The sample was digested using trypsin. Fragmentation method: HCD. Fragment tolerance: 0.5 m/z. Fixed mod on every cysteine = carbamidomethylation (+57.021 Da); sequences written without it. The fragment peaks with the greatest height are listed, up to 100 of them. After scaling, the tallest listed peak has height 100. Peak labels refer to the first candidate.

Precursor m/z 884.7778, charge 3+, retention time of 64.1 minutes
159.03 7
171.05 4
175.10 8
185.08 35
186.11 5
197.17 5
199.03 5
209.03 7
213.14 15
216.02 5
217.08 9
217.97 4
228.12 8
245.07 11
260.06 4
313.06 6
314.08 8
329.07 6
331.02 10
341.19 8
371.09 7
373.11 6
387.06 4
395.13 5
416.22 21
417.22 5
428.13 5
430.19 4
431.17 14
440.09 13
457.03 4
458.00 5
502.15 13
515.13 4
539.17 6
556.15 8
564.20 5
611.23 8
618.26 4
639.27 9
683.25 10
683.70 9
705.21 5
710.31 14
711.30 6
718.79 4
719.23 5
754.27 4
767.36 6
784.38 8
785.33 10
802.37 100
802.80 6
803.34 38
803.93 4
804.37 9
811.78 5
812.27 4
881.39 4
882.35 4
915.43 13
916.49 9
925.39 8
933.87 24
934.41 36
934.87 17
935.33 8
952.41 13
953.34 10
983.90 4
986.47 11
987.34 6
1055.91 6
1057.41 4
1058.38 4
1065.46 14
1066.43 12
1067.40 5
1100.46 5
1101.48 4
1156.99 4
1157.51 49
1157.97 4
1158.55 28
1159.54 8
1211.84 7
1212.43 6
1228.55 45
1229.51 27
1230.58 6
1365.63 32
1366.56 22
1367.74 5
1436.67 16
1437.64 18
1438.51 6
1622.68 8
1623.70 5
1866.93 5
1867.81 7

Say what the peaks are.
175.10,y1
416.22,y3
618.26,y5
705.21,y6
802.37,y7
915.43,y8
986.47,y9
1100.46,y10
1157.51,y11
1228.55,y12
1365.63,y13
683.25,y13++
1436.67,y14
718.79,y14++
1622.68,y15
811.78,y15++
1866.93,y17
934.41,y17++
213.14,b2
341.19,b3
428.13,b4
784.38,y7-H2O
785.33,y7-NH3
802.80,y15-H2O++
185.08,a2
710.31,y14-NH3++ or y14-H2O++
159.03,Imm-W
417.22,y3 isotope
916.49,y8 isotope
987.34,y9 isotope
1229.51,y12 isotope
1366.56,y13 isotope
1437.64,y14 isotope
1623.70,y15 isotope
1867.81,y17 isotope

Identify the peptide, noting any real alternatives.
  LVQSDGSVPFWAHAGNAIPSSDQIR [confident]

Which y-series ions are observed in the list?
y1, y3, y5, y6, y7, y8, y9, y10, y11, y12, y13, y14, y15 and y17.

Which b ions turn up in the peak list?
b2, b3 and b4.

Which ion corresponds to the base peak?
m/z 802.37 corresponds to y7, i.e. the last 7 residues (PSSDQIR), charge 1+.